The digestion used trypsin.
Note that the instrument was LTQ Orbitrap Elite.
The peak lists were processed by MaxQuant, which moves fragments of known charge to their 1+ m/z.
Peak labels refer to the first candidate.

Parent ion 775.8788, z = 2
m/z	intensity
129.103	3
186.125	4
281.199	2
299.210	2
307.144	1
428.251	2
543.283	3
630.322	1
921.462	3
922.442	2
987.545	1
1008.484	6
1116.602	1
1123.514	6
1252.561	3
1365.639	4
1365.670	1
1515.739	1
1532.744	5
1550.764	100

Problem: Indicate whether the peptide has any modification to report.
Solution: Yes, as follows: deamidation on N5 and carbamidomethylation on C12.

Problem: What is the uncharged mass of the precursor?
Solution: First m/z − 1.00728, then × 2: 1549.743 Da.

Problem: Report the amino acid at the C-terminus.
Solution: Lysine, i.e. K.

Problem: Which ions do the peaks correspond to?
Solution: y2 +C(+57.02)K at 307.144, y7 at 921.462, y8 +S at 1008.484, y9 +N(+0.98) at 1123.514, y10 +E at 1252.561, y11 +L at 1365.639, b2 +GK at 186.125, b3 +L at 299.210, b4 +E at 428.251, b5 +N(+0.98) at 543.283, b6 +S at 630.322, y1-H2O at 129.103, b3-H2O at 281.199, precursor at 1550.764

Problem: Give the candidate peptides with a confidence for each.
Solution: GKLEN(+0.98)SPFIEQC(+57.02)K
Estimated probability: 99%

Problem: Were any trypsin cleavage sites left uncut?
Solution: 1, namely after K2.

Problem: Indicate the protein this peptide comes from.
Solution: Heat shock protein 90 (HSP-90, Q8I8Z4), residues 459 to 471.